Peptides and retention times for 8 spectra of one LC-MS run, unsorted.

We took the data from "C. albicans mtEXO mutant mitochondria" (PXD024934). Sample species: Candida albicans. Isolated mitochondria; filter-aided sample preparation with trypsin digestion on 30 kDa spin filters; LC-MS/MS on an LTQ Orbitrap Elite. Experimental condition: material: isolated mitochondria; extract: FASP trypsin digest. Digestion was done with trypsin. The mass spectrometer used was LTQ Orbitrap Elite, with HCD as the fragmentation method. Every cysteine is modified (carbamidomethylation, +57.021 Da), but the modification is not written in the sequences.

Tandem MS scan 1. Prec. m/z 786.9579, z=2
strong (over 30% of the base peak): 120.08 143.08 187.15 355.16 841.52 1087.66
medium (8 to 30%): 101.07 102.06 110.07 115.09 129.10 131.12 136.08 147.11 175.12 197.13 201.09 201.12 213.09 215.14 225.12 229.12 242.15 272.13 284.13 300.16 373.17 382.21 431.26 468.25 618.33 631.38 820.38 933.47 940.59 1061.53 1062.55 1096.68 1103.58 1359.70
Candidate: AAETIFVPLTVGGGIK
Certainty: 99%
Fragment ions: {"y1": 147.11, "y5": 431.26, "y7": 631.38, "y9": 841.52, "y10": 940.59, "y11": 1087.66, "b2": 143.08, "b3": 272.13, "b4": 373.17, "y1-H2O": 129.10, "b4-H2O": 355.16, "b5-H2O": 468.25, "a2": 115.09, "internal VP": 197.13, "internal AE": 201.09, "internal TV": 201.12, "imm. E": 102.06, "imm. F": 120.08}
Probable second peptide in the scan: TIGGALQISDNSELR (2+), giving y1 175.12, b2 215.14, y5 618.33, y7 820.38, y8 933.47, y9 1061.53, y13 1359.70
Retention time: 120.6 min

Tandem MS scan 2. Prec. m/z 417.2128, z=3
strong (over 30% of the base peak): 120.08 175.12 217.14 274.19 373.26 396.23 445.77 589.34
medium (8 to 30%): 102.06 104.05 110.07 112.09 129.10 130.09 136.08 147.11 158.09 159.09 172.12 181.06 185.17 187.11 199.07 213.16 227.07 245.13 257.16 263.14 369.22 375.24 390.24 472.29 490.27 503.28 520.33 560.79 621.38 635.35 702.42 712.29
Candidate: EDDVRDFVVR
Certainty: 99%
Fragment ions: {"y1": 175.12, "y2": 274.19, "y3": 373.26, "y4": 520.33, "y5": 635.35, "y6++": 396.23, "y7++": 445.77, "y8++": 503.28, "y9++": 560.79, "y1-NH3": 158.09, "y2-NH3": 257.16, "b2-H2O": 227.07, "b6-H2O": 712.29, "a1": 102.06, "imm. R-NH3": 112.09, "imm. F": 120.08}
Retention time: 60.3 min

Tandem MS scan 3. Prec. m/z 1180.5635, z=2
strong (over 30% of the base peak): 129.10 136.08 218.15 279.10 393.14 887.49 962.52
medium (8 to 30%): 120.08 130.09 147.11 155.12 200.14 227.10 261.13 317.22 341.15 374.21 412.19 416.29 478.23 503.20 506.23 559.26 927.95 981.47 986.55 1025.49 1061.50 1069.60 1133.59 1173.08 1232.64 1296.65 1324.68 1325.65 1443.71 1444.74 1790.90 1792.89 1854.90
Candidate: YDNLPENAFYM(ox)VGGIEDVVAK
Certainty: 99%
Fragment ions: {"y1": 147.11, "y2": 218.15, "y3": 317.22, "y4": 416.29, "y9": 887.49, "y10": 986.55, "y11": 1133.59, "y12": 1296.65, "y13": 1443.71, "y17": 1854.90, "y17++": 927.95, "b2": 279.10, "b3": 393.14, "b4": 506.23, "y1-H2O": 129.10, "y1-NH3": 130.09, "y2-H2O": 200.14, "y17-CH4SO": 1790.90, "a4": 478.23, "internal PE": 227.10, "internal PEN": 341.15, "internal PENA": 412.19, "internal PENAF": 559.26, "imm. F": 120.08, "imm. Y": 136.08}
Retention time: 134.4 min

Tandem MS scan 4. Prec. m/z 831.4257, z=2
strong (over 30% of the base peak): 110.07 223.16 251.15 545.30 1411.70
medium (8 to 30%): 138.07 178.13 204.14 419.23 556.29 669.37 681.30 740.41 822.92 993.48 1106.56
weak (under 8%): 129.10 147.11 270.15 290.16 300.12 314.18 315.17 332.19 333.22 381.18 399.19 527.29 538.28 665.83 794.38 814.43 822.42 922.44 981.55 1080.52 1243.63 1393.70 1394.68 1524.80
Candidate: HIGGNSDIQALHSQGK
Certainty: 99%
Fragment ions: {"y1": 147.11, "y2": 204.14, "y3": 332.19, "y4": 419.23, "y5": 556.29, "y6": 669.37, "y7": 740.41, "y9": 981.55, "y14": 1411.70, "y15": 1524.80, "b2": 251.15, "b7": 681.30, "b8": 794.38, "b9": 922.44, "b10": 993.48, "b11": 1106.56, "b12": 1243.63, "b13++": 665.83, "y1-H2O": 129.10, "y3-H2O": 314.18, "y3-NH3": 315.17, "y5-H2O": 538.28, "y14-H2O": 1393.70, "y14-NH3": 1394.68, "b3-H2O": 290.16, "a2": 223.16, "parent-H2O++": 822.42, "parent-NH3++": 822.92, "imm. H": 110.07}
Retention time: 30.2 min

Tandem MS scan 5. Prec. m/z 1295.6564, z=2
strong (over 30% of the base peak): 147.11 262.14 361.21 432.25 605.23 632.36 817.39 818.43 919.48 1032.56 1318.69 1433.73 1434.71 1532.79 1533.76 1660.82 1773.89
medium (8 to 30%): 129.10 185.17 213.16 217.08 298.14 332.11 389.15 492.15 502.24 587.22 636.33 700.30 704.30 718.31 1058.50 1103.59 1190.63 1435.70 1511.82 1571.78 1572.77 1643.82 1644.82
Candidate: IVSEDCLLQVDQSAITGESLAVDK
Certainty: 99%
Fragment ions: {"y1": 147.11, "y2": 262.14, "y3": 361.21, "y4": 432.25, "y6": 632.36, "y8": 818.43, "y9": 919.48, "y10": 1032.56, "y11": 1103.59, "y12": 1190.63, "y13": 1318.69, "y14": 1433.73, "y15": 1532.79, "y16": 1660.82, "b2": 213.16, "b6": 704.30, "b7": 817.39, "y1-H2O": 129.10, "y16-NH3": 1643.82, "a2": 185.17, "internal SE": 217.08, "internal SED": 332.11, "internal DCL": 389.15, "internal SEDC": 492.15, "internal DCLL": 502.24, "y16-NH3 13C": 1644.82}
Retention time: 123.1 min

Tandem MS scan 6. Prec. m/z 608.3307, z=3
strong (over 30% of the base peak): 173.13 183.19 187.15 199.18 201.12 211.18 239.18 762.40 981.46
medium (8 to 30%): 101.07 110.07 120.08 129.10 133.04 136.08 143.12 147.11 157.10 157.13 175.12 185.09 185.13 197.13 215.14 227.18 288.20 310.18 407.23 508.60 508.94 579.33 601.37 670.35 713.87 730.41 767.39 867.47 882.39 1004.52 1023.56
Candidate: SIVPSGASTGVHEALELR
Certainty: 99%
Fragment ions: {"y1": 175.12, "y2": 288.20, "y5": 601.37, "y6": 730.41, "y7": 867.47, "y9": 1023.56, "y13++": 670.35, "y14++": 713.87, "y15++": 762.40, "y15+++": 508.60, "b2": 201.12, "a2": 173.13, "imm. H": 110.07, "y15+++ 13C": 508.94}
Retention time: 85.4 min

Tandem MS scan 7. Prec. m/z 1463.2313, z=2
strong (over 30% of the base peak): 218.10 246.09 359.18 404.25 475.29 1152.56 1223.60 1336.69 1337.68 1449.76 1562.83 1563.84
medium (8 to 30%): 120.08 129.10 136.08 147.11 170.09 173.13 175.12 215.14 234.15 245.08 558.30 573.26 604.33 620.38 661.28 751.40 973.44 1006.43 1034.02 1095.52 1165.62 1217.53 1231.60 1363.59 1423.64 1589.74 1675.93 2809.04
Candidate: NMITGTSQADCAILIIAGGTGEFEAGISK
Certainty: 99%
Fragment ions: {"y1": 147.11, "y2": 234.15, "y4": 404.25, "y5": 475.29, "y6": 604.33, "y7": 751.40, "y11": 1095.52, "y12": 1152.56, "y13": 1223.60, "y14": 1336.69, "y15": 1449.76, "y16": 1562.83, "y17": 1675.93, "b2": 246.09, "b3": 359.18, "b13": 1363.59, "y1-H2O": 129.10, "a2": 218.10, "internal IT": 215.14, "imm. F": 120.08, "y16 13C": 1563.84}
Retention time: 173.5 min

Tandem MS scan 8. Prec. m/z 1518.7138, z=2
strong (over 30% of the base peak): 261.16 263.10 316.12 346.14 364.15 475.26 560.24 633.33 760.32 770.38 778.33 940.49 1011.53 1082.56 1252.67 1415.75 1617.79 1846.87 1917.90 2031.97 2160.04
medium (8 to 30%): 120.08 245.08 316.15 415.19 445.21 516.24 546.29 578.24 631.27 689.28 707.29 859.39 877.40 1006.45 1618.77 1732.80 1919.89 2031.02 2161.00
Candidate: FDTVDEAVELANDSDYGLAAGIHSADVNK
Certainty: 99%
Fragment ions: {"y2": 261.16, "y4": 475.26, "y5": 546.29, "y6": 633.33, "y7": 770.38, "y9": 940.49, "y10": 1011.53, "y11": 1082.56, "y13": 1252.67, "y14": 1415.75, "y16": 1617.79, "y17": 1732.80, "y18": 1846.87, "y19": 1917.90, "y20": 2031.02, "y21": 2160.04, "b2": 263.10, "b3": 364.15, "b5": 578.24, "b6": 707.29, "b7": 778.33, "b8": 877.40, "b9": 1006.45, "b3-H2O": 346.14, "b4-H2O": 445.21, "b5-H2O": 560.24, "b6-H2O": 689.28, "b7-H2O": 760.32, "b8-H2O": 859.39, "internal DE": 245.08, "internal DEA": 316.12, "internal DTV": 316.15, "internal VDEA": 415.19, "imm. F": 120.08}
Retention time: 135.4 min